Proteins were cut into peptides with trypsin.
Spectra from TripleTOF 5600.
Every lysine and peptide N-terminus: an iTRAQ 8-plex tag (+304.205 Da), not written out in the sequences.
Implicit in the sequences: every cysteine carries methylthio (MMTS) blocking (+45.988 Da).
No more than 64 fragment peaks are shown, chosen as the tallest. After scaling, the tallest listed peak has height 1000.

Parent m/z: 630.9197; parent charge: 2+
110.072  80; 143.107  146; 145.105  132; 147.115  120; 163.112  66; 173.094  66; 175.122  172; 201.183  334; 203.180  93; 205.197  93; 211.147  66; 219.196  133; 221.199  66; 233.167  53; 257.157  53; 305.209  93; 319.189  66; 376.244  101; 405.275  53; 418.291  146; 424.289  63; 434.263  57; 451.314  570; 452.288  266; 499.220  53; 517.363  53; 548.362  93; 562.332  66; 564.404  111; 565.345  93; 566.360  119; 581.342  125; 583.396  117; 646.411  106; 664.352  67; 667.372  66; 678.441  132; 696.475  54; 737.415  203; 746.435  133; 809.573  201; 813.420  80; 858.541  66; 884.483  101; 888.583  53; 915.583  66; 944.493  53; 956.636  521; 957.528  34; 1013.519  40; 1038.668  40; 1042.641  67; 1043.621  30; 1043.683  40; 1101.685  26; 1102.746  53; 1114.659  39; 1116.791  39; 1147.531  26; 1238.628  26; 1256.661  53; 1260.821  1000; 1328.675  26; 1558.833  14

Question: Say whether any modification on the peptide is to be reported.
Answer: The answer is no.

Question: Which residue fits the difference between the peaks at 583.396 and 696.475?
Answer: Gap: 113.079 | Match: leucine or isoleucine (L/I) | Residue mass: 113.084

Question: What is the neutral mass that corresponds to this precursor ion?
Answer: Multiplying (m/z − 1.00728) by 2 gives a neutral mass of 1259.825 Da.

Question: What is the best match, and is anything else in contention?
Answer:
1. FLLPIVVR [99%]

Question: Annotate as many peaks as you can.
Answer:
b1+: 452.288
y7+: 809.573
y1+: 175.122
b3+: 678.441
y5-NH3+: 566.360
y5+: 583.396
a1+: 424.289
y6+: 696.475
b5+: 888.583
y2-NH3+: 257.157

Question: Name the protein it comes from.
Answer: Serine/threonine-protein phosphatase 4 regulatory subunit 1 (PPP4R1, Q8TF05), residues 131 to 138.

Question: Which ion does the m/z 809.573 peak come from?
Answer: Assignment for m/z 809.573: y7+, i.e. the last 7 residues (LLPIVVR), charge 1+.

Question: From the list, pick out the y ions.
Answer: y1, y5, y6 and y7.